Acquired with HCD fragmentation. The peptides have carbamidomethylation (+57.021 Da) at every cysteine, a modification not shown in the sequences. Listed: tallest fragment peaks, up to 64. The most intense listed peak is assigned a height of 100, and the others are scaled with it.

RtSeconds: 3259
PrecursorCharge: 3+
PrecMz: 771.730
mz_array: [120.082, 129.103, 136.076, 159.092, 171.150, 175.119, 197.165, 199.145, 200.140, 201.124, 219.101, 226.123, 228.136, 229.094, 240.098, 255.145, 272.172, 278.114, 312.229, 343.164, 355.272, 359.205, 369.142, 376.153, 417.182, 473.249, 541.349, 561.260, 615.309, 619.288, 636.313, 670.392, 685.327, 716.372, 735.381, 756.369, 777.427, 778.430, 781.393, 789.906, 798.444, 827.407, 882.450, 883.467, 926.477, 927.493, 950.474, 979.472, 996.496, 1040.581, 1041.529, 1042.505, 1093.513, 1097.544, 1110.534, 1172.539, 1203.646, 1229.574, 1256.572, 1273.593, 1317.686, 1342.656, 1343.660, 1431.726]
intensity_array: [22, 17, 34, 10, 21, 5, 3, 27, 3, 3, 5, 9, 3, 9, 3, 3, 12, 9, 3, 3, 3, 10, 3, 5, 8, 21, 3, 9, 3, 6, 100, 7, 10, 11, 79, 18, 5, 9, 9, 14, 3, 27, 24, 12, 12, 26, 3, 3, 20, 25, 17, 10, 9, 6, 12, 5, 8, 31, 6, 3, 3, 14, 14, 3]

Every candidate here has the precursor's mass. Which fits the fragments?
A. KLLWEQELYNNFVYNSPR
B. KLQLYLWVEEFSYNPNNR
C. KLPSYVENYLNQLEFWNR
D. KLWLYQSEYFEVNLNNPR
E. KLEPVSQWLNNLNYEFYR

Answer: A
Matched b and y ions per candidate: 21 for A, 1 for B, 1 for C, 3 for D and 1 for E.

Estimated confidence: 0.99
Labelled peaks: 175.119 is y1 +R, 272.172 is y2 +P, 359.205 is y3 +S, 473.249 is y4 +N, 636.313 is y5 +Y, 735.381 is y6 +V, 882.450 is y7 +F, 996.496 is y8 +N, 1110.534 is y9 +N, 1273.593 is y10 +Y, 355.272 is b3 +KLL, 541.349 is b4 +W, 670.392 is b5 +E, 798.444 is b6 +Q, 927.493 is b7 +E, 1040.581 is b8 +L, 1203.646 is b9 +Y, 1317.686 is b10 +N, 1431.726 is b11 +N, 716.372 is b11++, 789.906 is b12++ +F, 255.145 is y2-NH3, 619.288 is y5-NH3, 979.472 is y8-NH3, 1093.513 is y9-NH3, 1256.572 is y10-NH3, 685.327 is y11-NH3++, 781.393 is b12-NH3++, 229.094 is NN internal, 278.114 is YN internal, 120.082 is imm. F, 136.076 is imm. Y, 159.092 is imm. W